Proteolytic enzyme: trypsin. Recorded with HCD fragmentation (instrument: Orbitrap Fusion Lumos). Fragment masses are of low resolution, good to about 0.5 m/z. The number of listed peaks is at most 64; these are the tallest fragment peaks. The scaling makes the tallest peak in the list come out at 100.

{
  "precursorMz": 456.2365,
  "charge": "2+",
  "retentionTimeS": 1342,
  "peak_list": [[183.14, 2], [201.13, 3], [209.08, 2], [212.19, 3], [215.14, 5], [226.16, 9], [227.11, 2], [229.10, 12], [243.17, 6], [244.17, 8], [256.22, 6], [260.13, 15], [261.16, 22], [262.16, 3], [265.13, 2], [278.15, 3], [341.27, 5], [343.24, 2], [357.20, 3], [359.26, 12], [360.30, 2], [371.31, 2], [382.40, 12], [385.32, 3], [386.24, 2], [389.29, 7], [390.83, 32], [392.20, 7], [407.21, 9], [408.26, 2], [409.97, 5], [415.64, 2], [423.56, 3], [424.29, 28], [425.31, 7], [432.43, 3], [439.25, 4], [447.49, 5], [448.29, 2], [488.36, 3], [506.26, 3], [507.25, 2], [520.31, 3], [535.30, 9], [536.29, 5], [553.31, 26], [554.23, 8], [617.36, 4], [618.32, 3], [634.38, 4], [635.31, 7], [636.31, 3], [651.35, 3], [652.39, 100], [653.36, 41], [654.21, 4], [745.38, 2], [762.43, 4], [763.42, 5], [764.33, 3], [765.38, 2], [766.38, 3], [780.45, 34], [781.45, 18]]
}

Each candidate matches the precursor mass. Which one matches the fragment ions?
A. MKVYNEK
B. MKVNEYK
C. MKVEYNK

Answer: C

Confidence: 99%
Matched peaks:
| m/z | ion |
|---|---|
| 244.17 | y2-NH3 |
| 260.13 | b2 |
| 261.16 | y2 |
| 341.27 | b3-H2O |
| 359.26 | b3 |
| 360.30 | b3 iso1 |
| 390.83 | y6 2+ |
| 407.21 | y3-NH3 |
| 408.26 | y3-NH3 iso1 |
| 424.29 | y3 |
| 425.31 | y3 iso1 |
| 488.36 | b4 |
| 535.30 | y4-H2O |
| 553.31 | y4 |
| 554.23 | y4 iso1 |
| 635.31 | y5-NH3 |
| 636.31 | y5-NH3 iso1 |
| 651.35 | b5 |
| 652.39 | y5 |
| 653.36 | y5 iso1 |
| 762.43 | y6-H2O |
| 763.42 | y6-NH3 |
| 764.33 | y6-NH3 iso1 |
| 780.45 | y6 |
| 781.45 | y6 iso1 |